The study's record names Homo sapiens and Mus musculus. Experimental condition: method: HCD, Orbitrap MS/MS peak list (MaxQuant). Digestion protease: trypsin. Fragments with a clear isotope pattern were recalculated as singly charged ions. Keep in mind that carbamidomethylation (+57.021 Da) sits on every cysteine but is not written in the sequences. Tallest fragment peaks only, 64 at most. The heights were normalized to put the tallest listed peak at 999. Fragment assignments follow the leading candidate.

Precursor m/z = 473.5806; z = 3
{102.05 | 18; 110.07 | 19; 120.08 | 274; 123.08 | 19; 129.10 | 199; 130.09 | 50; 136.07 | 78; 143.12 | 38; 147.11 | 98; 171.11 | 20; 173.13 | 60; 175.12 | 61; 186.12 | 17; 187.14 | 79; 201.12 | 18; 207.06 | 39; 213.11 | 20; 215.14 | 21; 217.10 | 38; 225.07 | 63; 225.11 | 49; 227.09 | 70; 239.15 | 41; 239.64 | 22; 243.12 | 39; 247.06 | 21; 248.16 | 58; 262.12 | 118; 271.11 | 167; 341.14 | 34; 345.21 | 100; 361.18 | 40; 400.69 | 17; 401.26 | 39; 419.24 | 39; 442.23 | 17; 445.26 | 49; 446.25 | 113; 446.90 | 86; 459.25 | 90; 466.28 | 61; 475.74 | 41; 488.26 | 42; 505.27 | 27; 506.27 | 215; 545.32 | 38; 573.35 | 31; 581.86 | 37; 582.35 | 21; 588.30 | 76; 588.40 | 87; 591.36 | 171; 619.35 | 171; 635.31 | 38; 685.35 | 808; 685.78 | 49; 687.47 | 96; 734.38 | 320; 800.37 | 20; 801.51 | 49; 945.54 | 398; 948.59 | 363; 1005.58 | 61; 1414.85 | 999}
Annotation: imm(E) = 102.05, b2-NH3++ = 120.08, y1-H2O = 129.10, y1-NH3 = 130.09, imm(Y) = 136.07, y1 = 147.11, b2-NH3 = 239.15, y2 = 248.16, PEN internal = 341.14, y3 = 345.21, y7++ = 400.69, b3 = 419.24, y4-NH3 = 442.23, y4 = 459.25, b4-H2O = 488.26, b4 = 506.27, y5 = 588.30, a5 = 591.36, b5 = 619.35, y6 = 685.35, b6 = 734.38, y7 = 800.37
ID: VRYSLDPENPTK
Match confidence: 99%
Modified residues: none
Formula: C62H99N17O21
Theoretical neutral mass: 1417.7201 Da
Intensity explained: 44%
Cleavages seen: 9 of 11
Measured neutral mass: 1417.720 Da